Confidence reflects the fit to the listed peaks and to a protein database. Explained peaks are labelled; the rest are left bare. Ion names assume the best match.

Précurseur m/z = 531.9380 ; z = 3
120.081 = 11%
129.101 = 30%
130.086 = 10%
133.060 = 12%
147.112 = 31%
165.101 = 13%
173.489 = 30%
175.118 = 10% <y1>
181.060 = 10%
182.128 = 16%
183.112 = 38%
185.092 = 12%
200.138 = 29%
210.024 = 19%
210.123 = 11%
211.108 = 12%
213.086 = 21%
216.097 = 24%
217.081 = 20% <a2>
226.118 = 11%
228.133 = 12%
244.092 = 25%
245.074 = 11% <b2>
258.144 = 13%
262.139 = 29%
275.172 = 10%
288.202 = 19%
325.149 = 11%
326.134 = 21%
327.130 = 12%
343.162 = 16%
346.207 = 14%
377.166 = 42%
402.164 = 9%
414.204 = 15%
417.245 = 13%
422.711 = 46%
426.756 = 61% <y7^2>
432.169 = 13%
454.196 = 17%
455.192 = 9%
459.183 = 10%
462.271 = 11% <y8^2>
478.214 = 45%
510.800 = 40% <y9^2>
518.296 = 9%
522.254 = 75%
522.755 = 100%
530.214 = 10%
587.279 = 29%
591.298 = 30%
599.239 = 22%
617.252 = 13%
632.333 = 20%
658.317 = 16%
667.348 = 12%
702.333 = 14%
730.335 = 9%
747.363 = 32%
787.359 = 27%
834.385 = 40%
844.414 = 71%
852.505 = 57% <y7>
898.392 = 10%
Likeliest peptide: DEQSNPAPQVQKPR
Match confidence: 90%
Other candidates: -
Chemical formula: C66H108N22O24
Calculated monoisotopic mass: 1592.7907 Da
Intensity explained: 14%
Observed mass: 1592.792 Da
Order taken from the database: D1-E2, Q3-N5, P8-P13
Probable co-eluting peptide: NTDQASMPDNTAAQK (3+), giving y1 147.112, b2 216.097, y2 275.172, y3 346.207, y4 417.245, b4 459.183, b5 530.214, b6 617.252, y6 632.333, y7 747.363, y8 844.414

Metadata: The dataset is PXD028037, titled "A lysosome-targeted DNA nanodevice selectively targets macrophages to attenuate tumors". organism=Mus musculus. Cells lysed in 4% sodium deoxycholate, reduced with DTT, alkylated with iodoacetamide, trypsin digested overnight, SDC removed by TFA precipitation, desalted on Oasis HLB µElution plate; LC-MS/MS on Orbitrap Fusion Lumos. Digestion protease: trypsin. Fragmentation by HCD; spectra measured on Orbitrap Fusion Lumos.